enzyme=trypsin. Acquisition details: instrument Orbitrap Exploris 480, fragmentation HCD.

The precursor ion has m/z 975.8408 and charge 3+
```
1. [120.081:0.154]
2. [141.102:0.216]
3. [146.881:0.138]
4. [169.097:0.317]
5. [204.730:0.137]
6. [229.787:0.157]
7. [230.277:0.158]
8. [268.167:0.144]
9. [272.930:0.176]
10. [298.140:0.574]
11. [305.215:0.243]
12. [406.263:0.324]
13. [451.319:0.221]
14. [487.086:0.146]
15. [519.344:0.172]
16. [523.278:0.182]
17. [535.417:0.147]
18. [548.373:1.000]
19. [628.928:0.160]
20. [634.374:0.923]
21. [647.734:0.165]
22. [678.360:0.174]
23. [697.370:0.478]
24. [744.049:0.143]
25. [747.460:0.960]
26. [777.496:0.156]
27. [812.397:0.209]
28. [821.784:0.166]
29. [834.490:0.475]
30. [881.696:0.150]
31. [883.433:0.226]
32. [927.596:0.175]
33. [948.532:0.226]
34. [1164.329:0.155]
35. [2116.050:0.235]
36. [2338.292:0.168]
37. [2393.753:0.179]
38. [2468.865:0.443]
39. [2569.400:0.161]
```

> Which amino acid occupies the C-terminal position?
K, that is, lysine.

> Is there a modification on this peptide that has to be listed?
Yes, namely a TMTpro tag on the N-terminus, methylthio (MMTS) blocking on C19 and a TMTpro tag on K21.

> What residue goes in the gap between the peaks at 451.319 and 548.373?
The step is 97.054; proline (P) has residue mass 97.053 and matches it.

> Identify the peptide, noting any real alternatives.
(tmtpro)-TLDLSNNQLSEIPAELADC(mmts)PK(tmtpro) 0.99

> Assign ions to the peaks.
m/z 451.319: y1+
m/z 548.373: y2+
m/z 697.370: y3+
m/z 812.397: y4+
m/z 883.433: y5+
m/z 406.263: b1+
m/z 519.344: b2+
m/z 634.374: b3+
m/z 747.460: b4+
m/z 834.490: b5+
m/z 948.532: b6+
m/z 141.102: int PA-CO
m/z 169.097: int PA
m/z 298.140: int PAE
m/z 305.215: cleaved tag

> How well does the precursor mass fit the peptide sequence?
Theoretical m/z 975.8446; mass error -3.9 ppm.